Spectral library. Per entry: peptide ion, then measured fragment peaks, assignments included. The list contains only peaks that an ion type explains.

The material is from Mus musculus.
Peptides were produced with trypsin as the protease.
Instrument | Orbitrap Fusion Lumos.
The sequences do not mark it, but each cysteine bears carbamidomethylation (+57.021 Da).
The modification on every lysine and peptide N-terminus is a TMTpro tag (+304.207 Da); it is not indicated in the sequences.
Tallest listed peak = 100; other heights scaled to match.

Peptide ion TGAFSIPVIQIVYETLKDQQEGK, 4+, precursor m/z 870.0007
(120.080,27) [immonium F], (169.133,23) [int. PV-CO], (197.128,38) [int. PV], (242.149,22) [int. IQ], (310.212,22) [int. IPV], (438.270,36) [int. PVIQ], (451.319,22) [y1], (508.340,29) [y2], (534.320,29) [b3], (637.383,17) [y3]
(681.388,32) [b4], (750.409,72) [b5-H2O], (768.419,76) [b5], (853.508,19) [a6], (863.492,68) [b6-H2O], (881.499,100) [b6], (892.499,19) [y10++], (1008.524,16) [y6], (1077.623,33) [b8], (1190.708,16) [b9]
(1440.827,22) [y7], (1947.063,28) [y11], (2046.132,28) [y12]
Assignment confidence: confident, 99%